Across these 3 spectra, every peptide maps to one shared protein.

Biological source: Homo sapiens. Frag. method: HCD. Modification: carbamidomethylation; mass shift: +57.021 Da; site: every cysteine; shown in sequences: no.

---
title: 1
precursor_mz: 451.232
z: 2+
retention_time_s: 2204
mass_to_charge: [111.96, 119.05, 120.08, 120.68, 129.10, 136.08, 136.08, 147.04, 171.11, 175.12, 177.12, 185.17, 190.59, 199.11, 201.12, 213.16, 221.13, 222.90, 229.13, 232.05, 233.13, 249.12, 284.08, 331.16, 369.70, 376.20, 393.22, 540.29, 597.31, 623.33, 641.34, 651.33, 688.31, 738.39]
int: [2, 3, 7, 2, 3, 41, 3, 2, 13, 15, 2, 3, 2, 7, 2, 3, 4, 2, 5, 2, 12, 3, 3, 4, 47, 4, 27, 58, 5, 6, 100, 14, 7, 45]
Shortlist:
  YPTFFAR - 0.99
Fragment annotation: y1 +R 175.12, y3 +FA 393.22, y4 +F 540.29, y5 +T 641.34, y6 +P 738.39, y6++ 369.70, y2-NH3 229.13, y3-NH3 376.20, y5-H2O 623.33, a2 233.13, internal PT-CO 171.11, internal PT 199.11, internal TF-CO 221.13, internal TF 249.12, imm(F) 120.08, imm(Y) 136.08

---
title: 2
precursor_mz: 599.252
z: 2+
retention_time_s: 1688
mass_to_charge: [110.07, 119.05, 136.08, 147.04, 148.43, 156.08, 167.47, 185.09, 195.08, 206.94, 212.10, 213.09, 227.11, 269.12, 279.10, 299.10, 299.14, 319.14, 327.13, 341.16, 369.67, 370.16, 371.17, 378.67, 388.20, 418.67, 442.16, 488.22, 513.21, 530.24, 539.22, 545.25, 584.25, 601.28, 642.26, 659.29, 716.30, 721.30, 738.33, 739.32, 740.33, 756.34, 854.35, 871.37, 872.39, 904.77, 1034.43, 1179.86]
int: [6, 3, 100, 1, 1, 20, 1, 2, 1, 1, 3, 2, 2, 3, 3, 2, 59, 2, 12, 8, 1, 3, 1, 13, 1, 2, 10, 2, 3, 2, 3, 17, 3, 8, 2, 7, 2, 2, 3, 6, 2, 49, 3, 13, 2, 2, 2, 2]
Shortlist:
  YYDPNGFNAH - 0.99
Fragment annotation: y1 +H 156.08, y2 +A 227.11, y3 +N 341.16, y4 +F 488.22, y5 +G 545.25, y6 +N 659.29, y7 +P 756.34, y7++ 378.67, y8 +D 871.37, y9 +Y 1034.43, b2 +YY 327.13, b3 +D 442.16, b4 +P 539.22, y6-NH3 642.26, y7-NH3 739.32, y7-NH3++ 370.16, y8-NH3 854.35, a2 299.14, internal DP-CO 185.09, internal PN 212.10, internal DP 213.09, internal PNG 269.12, internal YD 279.10, internal NGF 319.14, internal PNGFN 530.24, internal PNGFNA 601.28, imm(H) 110.07, imm(Y) 136.08

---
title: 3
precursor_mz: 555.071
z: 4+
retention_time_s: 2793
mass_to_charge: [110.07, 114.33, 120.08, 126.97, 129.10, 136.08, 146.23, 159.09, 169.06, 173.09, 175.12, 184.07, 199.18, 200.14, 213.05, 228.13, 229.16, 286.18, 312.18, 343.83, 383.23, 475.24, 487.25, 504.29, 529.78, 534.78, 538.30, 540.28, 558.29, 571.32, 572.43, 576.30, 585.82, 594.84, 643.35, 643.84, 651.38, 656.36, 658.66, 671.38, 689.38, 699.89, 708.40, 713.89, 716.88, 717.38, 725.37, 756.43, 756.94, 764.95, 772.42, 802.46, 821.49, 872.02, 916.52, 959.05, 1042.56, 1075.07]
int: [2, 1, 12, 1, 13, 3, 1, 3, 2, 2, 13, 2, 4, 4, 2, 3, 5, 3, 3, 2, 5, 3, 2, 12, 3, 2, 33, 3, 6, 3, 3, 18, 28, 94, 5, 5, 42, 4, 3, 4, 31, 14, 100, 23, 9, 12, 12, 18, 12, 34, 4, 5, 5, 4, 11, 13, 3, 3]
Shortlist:
  KTASSTLLNILFRFGQKHR - 0.99
Fragment annotation: y1 +R 175.12, y2 +H 312.18, y6 772.42, y8++ +FR 538.30, y9++ +L 594.84, y10++ +I 651.38, y11++ +N 708.40, y12++ +L 764.95, y13++ +L 821.49, y14++ +T 872.02, y16++ +SS 959.05, b6 576.30, b7 +L 689.38, b8 +L 802.46, y8-NH3++ 529.78, y11-NH3++ 699.89, y12-NH3++ 756.43, b6-H2O 558.29, b7-H2O 671.38, internal TA 173.09, internal LN-CO 200.14, internal LN 228.13, imm(H) 110.07, imm(F) 120.08

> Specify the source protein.
Galactosylceramide sulfotransferase (GAL3ST1, Q99999).

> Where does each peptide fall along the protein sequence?
KTASSTLLNILFRFGQKHR (85-103), YPTFFAR (117-123), YYDPNGFNAH (203-212).

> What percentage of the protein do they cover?
36 of 423 amino acid residues (9%).